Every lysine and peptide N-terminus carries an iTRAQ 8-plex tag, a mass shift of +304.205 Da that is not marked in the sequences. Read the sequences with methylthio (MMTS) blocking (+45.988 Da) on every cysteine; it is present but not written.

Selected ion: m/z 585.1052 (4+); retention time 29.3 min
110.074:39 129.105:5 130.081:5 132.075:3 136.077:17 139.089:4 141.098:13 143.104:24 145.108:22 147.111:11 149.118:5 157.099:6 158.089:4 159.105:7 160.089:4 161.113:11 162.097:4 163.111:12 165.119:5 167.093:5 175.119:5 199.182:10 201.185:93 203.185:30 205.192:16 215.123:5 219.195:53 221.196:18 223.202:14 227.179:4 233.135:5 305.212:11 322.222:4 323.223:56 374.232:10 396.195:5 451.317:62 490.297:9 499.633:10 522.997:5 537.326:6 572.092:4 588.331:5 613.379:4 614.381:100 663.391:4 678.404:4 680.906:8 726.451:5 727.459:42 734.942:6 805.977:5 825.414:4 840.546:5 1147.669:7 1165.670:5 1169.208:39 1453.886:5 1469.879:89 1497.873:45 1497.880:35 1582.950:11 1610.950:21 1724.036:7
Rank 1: M[Oxidation]VTDGAILGKLYK
P(correct): 0.90
Mass error: +0.5 ppm | Explained intensity: 29% | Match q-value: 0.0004 | Species: Homo sapiens | Measured neutral mass: 2336.392 Da
Marked peaks: imm(Y) = 136.077, whole tag = 305.212, y1 = 451.317, y2 = 614.381, y3 = 727.459, b10^2+ = 805.977, parent^2+ = 1169.208, a10 = 1582.950, b10 = 1610.950, b11 = 1724.036

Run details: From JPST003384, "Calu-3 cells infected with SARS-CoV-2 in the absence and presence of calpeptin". The sample was taken from Homo sapiens. Sample details: strain: Calu-3; material: cells. The digest was prepared with trypsin. Measured on TripleTOF 5600.